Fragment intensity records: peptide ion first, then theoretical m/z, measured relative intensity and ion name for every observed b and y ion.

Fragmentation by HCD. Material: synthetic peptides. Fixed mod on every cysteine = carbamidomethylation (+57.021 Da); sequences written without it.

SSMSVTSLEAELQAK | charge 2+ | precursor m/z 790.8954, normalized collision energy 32
(147.113, 0.110)(y1) (175.071, 0.140)(b2) (218.150, 0.120)(y2) (306.112, 0.110)(b3) (346.208, 0.200)(y3) (393.144, 0.200)(b4) (459.293, 0.270)(y4) (492.212, 0.030)(b5) (588.335, 0.160)(y5) (593.260, 0.040)(b6)
(659.372, 0.280)(y6) (747.379, 0.010)(y14^2) (788.415, 0.380)(y7) (901.499, 0.250)(y8) (988.531, 0.460)(y9) (1089.579, 1.000)(y10) (1188.647, 0.200)(y11) (1275.679, 0.220)(y12) (1406.720, 0.030)(y13)

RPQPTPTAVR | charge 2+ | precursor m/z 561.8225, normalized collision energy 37
(175.119, 1.000)(y1) (254.161, 0.060)(b2) (272.166, 0.030)(y5^2) (274.187, 0.030)(y2) (290.664, 0.040)(b5^2) (345.224, 0.030)(y3) (382.220, 0.050)(b3) (389.714, 0.070)(b7^2) (425.233, 0.050)(b8^2) (474.767, 0.030)(b9^2)
(483.772, 0.040)(y9^2) (543.325, 0.110)(y5) (580.320, 0.200)(b5) (741.425, 0.490)(y7) (778.421, 0.140)(b7) (849.458, 0.350)(b8) (869.484, 0.100)(y8) (948.526, 0.250)(b9) (966.537, 0.620)(y9)

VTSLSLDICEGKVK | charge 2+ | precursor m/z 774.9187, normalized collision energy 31
(147.113, 0.590)(y1) (201.123, 0.450)(b2) (246.181, 0.100)(y2) (288.155, 0.250)(b3) (431.298, 0.170)(y4) (488.271, 0.070)(b5) (531.287, 0.070)(y9^2) (560.340, 0.100)(y5) (574.803, 0.270)(y10^2) (631.345, 0.130)(y11^2)
(652.332, 0.110)(b12^2) (674.861, 0.460)(y12^2) (716.383, 0.210)(b7) (720.371, 0.390)(y6) (725.385, 0.350)(y13^2) (833.455, 0.380)(y7) (948.482, 0.680)(y8) (1061.566, 0.540)(y9) (1148.598, 1.000)(y10) (1175.561, 0.190)(b11)
(1261.682, 0.210)(y11) (1303.656, 0.060)(b12) (1348.714, 0.420)(y12) (1402.725, 0.070)(b13)

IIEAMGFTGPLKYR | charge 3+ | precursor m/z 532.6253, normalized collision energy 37
(175.119, 0.170)(y1) (227.175, 0.280)(b2) (338.182, 0.190)(y2) (338.711, 0.100)(y5^2) (356.218, 0.040)(b3) (367.221, 0.170)(y6^2) (417.745, 0.220)(y7^2) (427.255, 0.020)(b4) (466.277, 0.160)(y3) (491.279, 0.140)(y8^2)
(519.790, 0.320)(y9^2) (579.361, 0.050)(y4) (585.310, 0.230)(y10^2) (620.829, 0.130)(y11^2) (676.414, 0.320)(y5) (685.350, 0.110)(y12^2) (733.436, 0.850)(y6) (741.892, 0.020)(y13^2) (834.483, 1.000)(y7) (981.552, 0.240)(y8)
(1038.573, 0.810)(y9) (1169.614, 0.200)(y10) (1240.651, 0.080)(y11)

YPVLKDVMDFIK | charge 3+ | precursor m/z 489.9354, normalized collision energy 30
(147.113, 0.255)(y1) (260.197, 0.092)(y2) (261.123, 0.112)(b2) (358.703, 0.010)(b6^2) (360.192, 0.041)(b3) (407.265, 0.163)(y3) (473.276, 0.020)(b4) (498.265, 0.235)(y8^2) (522.292, 0.204)(y4) (554.807, 0.327)(y9^2)
(604.341, 0.347)(y10^2) (652.868, 1.000)(y11^2) (716.398, 0.031)(b6) (752.401, 0.122)(y6) (867.428, 0.378)(y7) (995.523, 0.245)(y8) (1061.534, 0.031)(b9) (1108.607, 0.214)(y9) (1207.676, 0.010)(y10) (1208.602, 0.020)(b10)

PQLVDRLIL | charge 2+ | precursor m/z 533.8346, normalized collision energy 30
(132.102, 0.050)(y1) (226.119, 0.750)(b2) (245.186, 0.030)(y2) (339.203, 0.200)(b3) (355.203, 0.090)(b6^2) (411.745, 0.330)(b7^2) (438.271, 0.030)(b4) (468.287, 0.300)(b8^2) (485.308, 0.020)(y8^2) (514.371, 0.070)(y4)
(629.398, 0.150)(y5) (709.399, 0.020)(b6) (728.466, 0.410)(y6) (822.483, 0.140)(b7) (841.551, 1.000)(y7) (935.567, 0.050)(b8) (969.609, 0.210)(y8)

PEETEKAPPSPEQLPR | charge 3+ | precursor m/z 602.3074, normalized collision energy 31
(175.119, 0.120)(y1) (227.103, 0.320)(b2) (272.172, 0.080)(y2) (356.145, 0.140)(b3) (370.208, 0.320)(y6^2) (385.256, 0.050)(y3) (393.187, 0.040)(b7^2) (413.725, 0.020)(y7^2) (441.714, 0.120)(b8^2) (457.193, 0.040)(b4)
(462.251, 0.090)(y8^2) (490.240, 0.040)(b9^2) (510.777, 1.000)(y9^2) (513.314, 0.140)(y4) (533.756, 0.070)(b10^2) (586.235, 0.100)(b5) (610.343, 0.020)(y11^2) (642.357, 0.110)(y5) (714.330, 0.080)(b6) (725.388, 0.040)(y13^2)
(739.410, 0.550)(y6) (785.368, 0.180)(b7) (789.910, 0.110)(y14^2) (826.442, 0.190)(y7) (854.431, 0.100)(y15^2) (923.495, 0.440)(y8) (1020.547, 0.430)(y9) (1091.584, 0.090)(y10)

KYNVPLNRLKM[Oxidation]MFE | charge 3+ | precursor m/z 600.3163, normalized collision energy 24
(148.060, 0.500)(y1) (647.836, 0.500)(y10^2) (754.392, 0.500)(y12^2) (835.923, 1.000)(y13^2)

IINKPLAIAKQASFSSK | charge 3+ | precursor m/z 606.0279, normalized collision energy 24
(227.175, 0.125)(b2) (674.385, 0.500)(y13^2) (738.433, 0.125)(y14^2) (754.373, 0.125)(y7) (795.454, 1.000)(y15^2)

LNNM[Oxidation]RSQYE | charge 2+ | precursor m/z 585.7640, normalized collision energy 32
(148.060, 0.623)(y1) (228.134, 0.547)(b2) (311.124, 1.000)(y2) (366.677, 0.245)(b6^2) (430.706, 0.340)(b7^2) (645.314, 0.245)(b5) (682.315, 0.698)(y5) (732.346, 0.358)(b6) (829.351, 0.302)(y6) (860.404, 1.000)(b7)
(943.394, 0.849)(y7) (1023.468, 0.340)(b8) (1057.437, 0.547)(y8)

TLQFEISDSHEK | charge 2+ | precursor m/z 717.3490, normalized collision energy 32
(147.113, 0.040)(y1) (215.139, 0.410)(b2) (276.155, 0.050)(y2) (343.198, 0.300)(b3) (408.198, 0.030)(y7^2) (413.214, 0.140)(y3) (472.720, 0.020)(y8^2) (490.266, 0.080)(b4) (500.246, 0.360)(y4) (546.254, 0.030)(y9^2)
(610.283, 0.070)(y10^2) (615.273, 0.180)(y5) (619.309, 0.060)(b5) (666.825, 0.030)(y11^2) (702.305, 0.780)(y6) (732.393, 0.010)(b6) (815.389, 0.510)(y7) (944.432, 0.570)(y8) (1091.500, 1.000)(y9) (1219.559, 0.280)(y10)